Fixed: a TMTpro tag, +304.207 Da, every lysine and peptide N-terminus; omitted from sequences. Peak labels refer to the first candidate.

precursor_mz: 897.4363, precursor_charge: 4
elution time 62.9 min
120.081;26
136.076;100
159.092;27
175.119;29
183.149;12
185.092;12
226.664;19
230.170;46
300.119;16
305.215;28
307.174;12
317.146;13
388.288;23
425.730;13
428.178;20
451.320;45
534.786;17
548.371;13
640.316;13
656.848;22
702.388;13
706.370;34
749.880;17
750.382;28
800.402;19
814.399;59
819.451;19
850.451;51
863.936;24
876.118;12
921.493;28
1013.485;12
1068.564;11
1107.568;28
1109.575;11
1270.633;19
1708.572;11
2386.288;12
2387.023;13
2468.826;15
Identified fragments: y_1 (175.119) | y_5 (640.316) | y_7 (850.451) | y_7²⁺ (425.730) | y_8 (921.493) | y_9 (1107.568) | y_10 (1270.633) | b_6 (1068.564) | b_6²⁺ (534.786) | b_8²⁺ (656.848) | b_10²⁺ (749.880) | b_11²⁺ (814.399) | b_12²⁺ (863.936) | b_15²⁺ (1013.485) | internal PS (185.092) | internal PSD (300.119) | internal PSDQ (428.178) | imm Y (136.076) | imm W (159.092) | intact tag (305.215) | b_10²⁺ M+1 (750.382)
Proposed peptide: LRSYEDMIGEEVPSDQYYWAPLAQHER
Confidence: 90%
Modifications: only the fixed ones | Elemental formula: C154[13C]7H237N39[15N]2O50S | Monoisotopic mass: 3585.7159 Da | Precursor error: +0.0 ppm | Intensity explained: 61% | Cleavages seen: 12 of 26 | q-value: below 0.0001 | Protein: Catenin delta-1 (CTNND1, O60716) | Protein positions: 318-344 | Precursor neutral mass: 3585.716 Da | Stretches of unproven order: L1-D6, M7-I8, G9-E10, P13-D15, Q16-Y17, P21-L22, A23-E26

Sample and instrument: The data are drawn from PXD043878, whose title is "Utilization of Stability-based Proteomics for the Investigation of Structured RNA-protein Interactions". The sample derives from Homo sapiens. Recorded for this sample: strain: LNCaP; material: nuclear lysate. The peptides come from proteins digested with trypsin. The instrument in this experiment was Orbitrap Exploris 480; ions were fragmented by HCD.